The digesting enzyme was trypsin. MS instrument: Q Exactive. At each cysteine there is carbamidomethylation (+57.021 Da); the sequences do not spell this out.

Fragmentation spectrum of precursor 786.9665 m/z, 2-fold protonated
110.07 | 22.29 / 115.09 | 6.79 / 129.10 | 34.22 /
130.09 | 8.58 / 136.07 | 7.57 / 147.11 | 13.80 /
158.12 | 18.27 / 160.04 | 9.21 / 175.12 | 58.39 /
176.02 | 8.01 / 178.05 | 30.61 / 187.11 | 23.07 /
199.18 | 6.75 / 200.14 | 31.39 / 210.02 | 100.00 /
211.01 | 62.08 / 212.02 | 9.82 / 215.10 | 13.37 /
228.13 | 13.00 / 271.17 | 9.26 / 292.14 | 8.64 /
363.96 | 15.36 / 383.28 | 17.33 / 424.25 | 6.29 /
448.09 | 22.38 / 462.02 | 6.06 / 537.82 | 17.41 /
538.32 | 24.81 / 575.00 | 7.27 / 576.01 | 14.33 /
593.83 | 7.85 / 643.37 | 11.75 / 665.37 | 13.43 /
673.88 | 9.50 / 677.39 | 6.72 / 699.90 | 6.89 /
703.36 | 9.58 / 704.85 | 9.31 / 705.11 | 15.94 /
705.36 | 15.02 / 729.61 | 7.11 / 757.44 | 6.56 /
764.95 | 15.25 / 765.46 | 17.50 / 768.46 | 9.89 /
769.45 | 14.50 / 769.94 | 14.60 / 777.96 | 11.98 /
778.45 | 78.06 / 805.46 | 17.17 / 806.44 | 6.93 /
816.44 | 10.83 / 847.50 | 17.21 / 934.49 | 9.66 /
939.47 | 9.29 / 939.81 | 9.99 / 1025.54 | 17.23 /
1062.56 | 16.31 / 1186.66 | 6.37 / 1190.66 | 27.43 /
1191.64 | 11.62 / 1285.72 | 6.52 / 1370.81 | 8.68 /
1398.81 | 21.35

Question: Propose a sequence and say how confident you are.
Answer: LLRKQESTVMVLR
Estimated probability: 99%

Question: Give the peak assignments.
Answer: {"778.45": "precursor-NH3++", "175.12": "y(1)", "1190.66": "y(10)", "1398.81": "b(12)", "383.28": "b(3)", "805.46": "y(7)", "1062.56": "y(9)", "665.37": "y(11)-NH3++", "777.96": "precursor-H2O++", "643.37": "b(11)++", "768.46": "b(6)", "934.49": "y(8)", "673.88": "y(11)++", "271.17": "y(2)-NH3", "1370.81": "a(12)", "593.83": "b(10)++", "699.90": "b(12)++", "199.18": "a(2)", "1285.72": "b(11)", "1186.66": "b(10)"}

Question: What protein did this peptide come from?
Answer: Poly(U)-binding-splicing factor PUF60 (PUF60, Q9UHX1, Homo sapiens), residues 455 to 467 (other genes whose proteins hold it: 1).

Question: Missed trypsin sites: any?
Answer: Yes; the enzyme missed 2, after R3 and K4.

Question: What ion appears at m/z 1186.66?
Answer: m/z 1186.66 is b(10): the first 10 residues (LLRKQESTVM), charge 1+.